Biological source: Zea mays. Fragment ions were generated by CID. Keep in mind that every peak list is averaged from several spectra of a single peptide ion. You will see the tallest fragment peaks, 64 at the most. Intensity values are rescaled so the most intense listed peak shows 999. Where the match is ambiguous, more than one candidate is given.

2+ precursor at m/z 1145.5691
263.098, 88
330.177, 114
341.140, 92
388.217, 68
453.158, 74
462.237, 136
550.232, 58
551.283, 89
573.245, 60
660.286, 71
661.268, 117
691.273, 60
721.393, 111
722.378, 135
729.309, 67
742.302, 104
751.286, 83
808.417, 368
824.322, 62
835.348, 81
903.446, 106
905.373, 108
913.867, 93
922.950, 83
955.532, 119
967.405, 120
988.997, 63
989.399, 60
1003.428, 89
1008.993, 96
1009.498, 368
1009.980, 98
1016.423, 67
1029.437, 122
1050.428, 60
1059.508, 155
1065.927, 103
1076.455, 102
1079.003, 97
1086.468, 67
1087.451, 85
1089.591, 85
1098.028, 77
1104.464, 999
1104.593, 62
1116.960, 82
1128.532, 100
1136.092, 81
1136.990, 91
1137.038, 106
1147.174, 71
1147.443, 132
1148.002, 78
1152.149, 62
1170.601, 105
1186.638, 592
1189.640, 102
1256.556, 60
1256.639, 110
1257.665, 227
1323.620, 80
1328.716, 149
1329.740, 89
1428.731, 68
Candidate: ATTPDSSSSQAAPPALSAVYVNR
Chance of being right: 0.99
Explained intensity: 46% | Backbone bonds with an ion: 12 of 22 | Order not shown by the fragments: A1-T2, P4-S6, S8-Q10, P14-L16, A18-V19, V21-R23
What each peak is:
263.098, 88 [?]
330.177, 114 [?]
341.140, 92 [?]
388.217, 68 [y3]
453.158, 74 [?]
462.237, 136 [?]
550.232, 58 [?]
551.283, 89 [y4]
573.245, 60 [b6]
660.286, 71 [b7]
661.268, 117 [?]
691.273, 60 [?]
721.393, 111 [y6]
722.378, 135 [?]
729.309, 67 [b8-18]
742.302, 104 [?]
751.286, 83 [?]
808.417, 368 [y7]
824.322, 62 [?]
835.348, 81 [?]
903.446, 106 [?]
905.373, 108 [?]
913.867, 93 [?]
922.950, 83 [?]
955.532, 119 [?]
967.405, 120 [?]
988.997, 63 [?]
989.399, 60 [?]
1003.428, 89 [?]
1008.993, 96 [y20^2]
1009.498, 368 [?]
1009.980, 98 [?]
1016.423, 67 [b11-17]
1029.437, 122 [?]
1050.428, 60 [?]
1059.508, 155 [y21^2]
1065.927, 103 [?]
1076.455, 102 [a12]
1079.003, 97 [?]
1086.468, 67 [b12-18]
1087.451, 85 [b12-17]
1089.591, 85 [y10]
1098.028, 77 [?]
1104.464, 999 [b12]
1104.593, 62 [?]
1116.960, 82 [?]
1128.532, 100 [?]
1136.092, 81 [?]
1136.990, 91 [?]
1137.038, 106 [parent-17^2]
1147.174, 71 [?]
1147.443, 132 [?]
1148.002, 78 [?]
1152.149, 62 [?]
1170.601, 105 [?]
1186.638, 592 [y11]
1189.640, 102 [?]
1256.556, 60 [?]
1256.639, 110 [?]
1257.665, 227 [y12]
1323.620, 80 [?]
1328.716, 149 [y13]
1329.740, 89 [y13 M+1]
1428.731, 68 [?]